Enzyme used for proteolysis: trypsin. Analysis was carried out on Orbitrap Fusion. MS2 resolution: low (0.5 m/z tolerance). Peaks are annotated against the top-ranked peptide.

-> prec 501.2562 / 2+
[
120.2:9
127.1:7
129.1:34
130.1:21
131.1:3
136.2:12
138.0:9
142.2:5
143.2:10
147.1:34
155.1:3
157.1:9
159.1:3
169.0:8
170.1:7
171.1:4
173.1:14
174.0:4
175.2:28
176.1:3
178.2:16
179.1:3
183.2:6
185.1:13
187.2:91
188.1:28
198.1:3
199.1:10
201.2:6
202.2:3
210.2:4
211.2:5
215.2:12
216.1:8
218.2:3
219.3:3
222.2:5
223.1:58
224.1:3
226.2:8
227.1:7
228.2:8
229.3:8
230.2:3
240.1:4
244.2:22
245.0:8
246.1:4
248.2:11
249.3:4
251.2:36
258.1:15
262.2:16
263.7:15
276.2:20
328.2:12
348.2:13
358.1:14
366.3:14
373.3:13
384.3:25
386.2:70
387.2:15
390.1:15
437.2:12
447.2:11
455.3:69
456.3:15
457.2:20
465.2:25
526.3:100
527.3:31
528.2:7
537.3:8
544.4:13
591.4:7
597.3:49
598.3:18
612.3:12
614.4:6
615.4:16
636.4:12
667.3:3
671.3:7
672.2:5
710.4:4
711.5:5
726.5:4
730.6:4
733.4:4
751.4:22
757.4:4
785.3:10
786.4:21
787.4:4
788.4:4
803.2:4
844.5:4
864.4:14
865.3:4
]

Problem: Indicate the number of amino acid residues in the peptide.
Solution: 8 residues.

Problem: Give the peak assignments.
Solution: 147.1 y1 +K, 276.2 y2 +E, 390.1 y3 +N, 537.3 y4 +F, 636.4 y5 +V, 751.4 y6 +D, 864.4 y7 +I, 251.2 b2 +HI, 366.3 b3 +D, 465.2 b4 +V, 612.3 b5 +F, 726.5 b6 +N, 129.1 y1-H2O, 258.1 y2-H2O, 733.4 y6-H2O, 348.2 b3-H2O, 447.2 b4-H2O, 223.1 a2, 120.2 imm F, 865.3 y7 isotope

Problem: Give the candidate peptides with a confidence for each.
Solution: HIDVFNEK
Confidence: secure

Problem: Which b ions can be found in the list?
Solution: b2, b3, b4, b5 and b6.

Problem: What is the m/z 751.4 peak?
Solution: Peak at m/z 751.4, assigned y6: the last 6 residues (DVFNEK), charge 1+.